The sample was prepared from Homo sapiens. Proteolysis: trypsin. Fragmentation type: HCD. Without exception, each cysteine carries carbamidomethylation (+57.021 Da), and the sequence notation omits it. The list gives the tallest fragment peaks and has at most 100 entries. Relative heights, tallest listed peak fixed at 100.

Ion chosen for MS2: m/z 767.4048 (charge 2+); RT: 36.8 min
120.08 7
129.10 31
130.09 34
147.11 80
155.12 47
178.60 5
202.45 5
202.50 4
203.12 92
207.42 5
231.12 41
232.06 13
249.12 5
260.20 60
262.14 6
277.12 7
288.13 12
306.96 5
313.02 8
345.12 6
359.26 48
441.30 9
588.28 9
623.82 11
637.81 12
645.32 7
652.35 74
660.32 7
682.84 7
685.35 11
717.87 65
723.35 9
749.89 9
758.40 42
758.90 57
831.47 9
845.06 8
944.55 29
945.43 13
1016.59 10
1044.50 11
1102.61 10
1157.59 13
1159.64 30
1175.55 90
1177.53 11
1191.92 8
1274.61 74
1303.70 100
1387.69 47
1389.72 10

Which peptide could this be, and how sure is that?
VMGSGSALSRNDVLK
Confidence: 0.99

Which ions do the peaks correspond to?
147.11 = y1 +K, 260.20 = y2 +L, 359.26 = y3 +V, 831.47 = y7, 944.55 = y8 +L, 1102.61 = y10 +SA, 1159.64 = y11 +G, 1303.70 = y13 +GS, 652.35 = y13^2+, 717.87 = y14^2+ +M, 231.12 = b2 +VM, 288.13 = b3 +G, 1175.55 = b12, 588.28 = b12^2+, 1274.61 = b13 +V, 637.81 = b13^2+, 1387.69 = b14 +L, 129.10 = y1-H2O, 130.09 = y1-NH3, 685.35 = b14-H2O^2+, 203.12 = a2, 758.40 = precursor-H2O^2+, 758.90 = precursor-NH3^2+

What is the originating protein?
Sedoheptulokinase (SHPK, Q9UHJ6), residues 427 to 441.

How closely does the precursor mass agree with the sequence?
That is an error of -2.0 ppm, since the calculated m/z is 767.4063.

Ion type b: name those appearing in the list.
b2, b3, b12, b13 and b14.